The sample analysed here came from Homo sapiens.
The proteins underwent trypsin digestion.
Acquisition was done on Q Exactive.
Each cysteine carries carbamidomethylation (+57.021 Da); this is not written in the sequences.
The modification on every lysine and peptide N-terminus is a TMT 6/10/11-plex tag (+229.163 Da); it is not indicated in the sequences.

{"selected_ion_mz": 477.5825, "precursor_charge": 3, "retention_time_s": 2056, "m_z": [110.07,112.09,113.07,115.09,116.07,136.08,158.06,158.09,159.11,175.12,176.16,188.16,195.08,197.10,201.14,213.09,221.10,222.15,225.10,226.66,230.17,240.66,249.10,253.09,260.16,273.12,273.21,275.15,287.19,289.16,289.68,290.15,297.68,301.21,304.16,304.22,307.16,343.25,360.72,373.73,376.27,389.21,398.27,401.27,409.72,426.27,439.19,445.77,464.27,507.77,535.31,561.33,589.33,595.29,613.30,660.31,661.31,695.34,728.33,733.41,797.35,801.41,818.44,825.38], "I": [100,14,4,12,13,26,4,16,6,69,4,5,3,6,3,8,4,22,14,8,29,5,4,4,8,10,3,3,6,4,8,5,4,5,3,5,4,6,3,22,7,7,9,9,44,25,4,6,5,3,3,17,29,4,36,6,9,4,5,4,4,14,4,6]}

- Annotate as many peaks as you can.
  [(110.07, "Imm-H"), (112.09, "Imm-R-NH3"), (136.08, "Imm-Y"), (158.09, "y1-NH3"), (175.12, "y1"), (197.10, "internal-HS-CO"), (213.09, "internal-PD"), (222.15, "b2++"), (225.10, "internal-HS"), (230.17, "whole tag"), (253.09, "internal-DH"), (273.12, "y2-NH3"), (287.19, "b1"), (290.15, "y2"), (307.16, "y5++"), (389.21, "y3"), (409.72, "b5++"), (426.27, "b2-NH3"), (439.19, "internal-DHSV"), (589.33, "b3-NH3"), (595.29, "y5-H2O"), (613.30, "y5"), (728.33, "y6"), (801.41, "b5-NH3"), (818.44, "b5"), (825.38, "y7")]

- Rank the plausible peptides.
  GRYPDHSVDR (0.99)

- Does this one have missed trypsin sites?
  1 found, after R2.

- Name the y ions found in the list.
  y1, y2, y3, y5, y6 and y7.